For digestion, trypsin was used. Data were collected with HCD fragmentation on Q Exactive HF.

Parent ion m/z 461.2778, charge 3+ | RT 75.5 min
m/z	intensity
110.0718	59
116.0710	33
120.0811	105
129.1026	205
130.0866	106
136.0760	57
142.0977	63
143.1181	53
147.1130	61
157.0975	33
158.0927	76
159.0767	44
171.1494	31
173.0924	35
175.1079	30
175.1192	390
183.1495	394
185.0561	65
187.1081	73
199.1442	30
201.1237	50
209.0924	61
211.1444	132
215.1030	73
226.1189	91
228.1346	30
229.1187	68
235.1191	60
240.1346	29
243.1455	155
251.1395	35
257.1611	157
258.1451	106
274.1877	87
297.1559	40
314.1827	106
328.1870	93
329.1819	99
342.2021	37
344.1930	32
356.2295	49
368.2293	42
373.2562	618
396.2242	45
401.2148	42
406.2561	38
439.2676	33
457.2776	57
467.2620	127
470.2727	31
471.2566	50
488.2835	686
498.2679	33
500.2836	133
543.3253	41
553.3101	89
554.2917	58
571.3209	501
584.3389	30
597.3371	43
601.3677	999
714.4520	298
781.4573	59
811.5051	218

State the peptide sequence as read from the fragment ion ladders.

With a charge of 3+, the precursor at m/z 461.2778 amounts to 1380.812 Da as a neutral molecule.

From a start of water plus a proton (19.018), the y ions read from the C-terminal end:
y1 175.1192: +156.1014 = R
y2 274.1877: +99.0685 = V
y3 373.2562: +99.0685 = V
y4 488.2835: +115.0273 = D
y5 601.3677: +113.0842 = L/I
y6 714.4520: +113.0843 = L/I
y7 811.5051: +97.0531 = P
Final y -> MH+: 570.31 = a stretch that the mass alone does not identify

For the b series, read from the N-terminus and start from a proton (1.007):
b2 243.1455: +242.1382 = possibly E + L/I, or K + N
b3 344.1930: +101.0475 = T
b4 401.2148: +57.0218 = G
b5 500.2836: +99.0688 = V
b6 571.3209: +71.0373 = A
b8 781.4573: +210.1364 = possibly L/I + P

That gives [242.1382 Da]TGVAPLLDVVR; these steps do not settle the rest. L stands for leucine or isoleucine, which have the same mass.

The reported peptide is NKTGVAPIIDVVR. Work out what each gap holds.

NK weighs 242.138, for the gap of 242.1382.
Whole peptide: calculated 1380.809 Da, measured 1380.812.

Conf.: 0.98
Marked peaks:
GV-CO internal	129.10
GV internal	157.10
y1-NH3	158.09
TG internal	159.08
VV-CO internal	171.15
y1	175.12
PI-CO internal	183.15
DV-CO internal	187.11
VV internal	199.14
ID-CO internal	201.12
PI internal	211.14
DV internal	215.10
b2-NH3	226.12
GVA internal	228.13
ID internal	229.12
TGV-H2O internal	240.13
b2	243.15
y2-NH3	257.16
TGV internal	258.15
y2	274.19
IDV internal	328.19
TGVA internal	329.18
IID internal	342.20
b3	344.19
y3-NH3	356.23
y3	373.26
b4	401.21
y7++	406.26
y4-H2O	470.27
y4-NH3	471.26
y4	488.28
b5	500.28
a6	543.33
b6-H2O	553.31
b6-NH3	554.29
b6	571.32
y5-NH3	584.34
y5	601.37
y6	714.45
b8	781.46
y7	811.51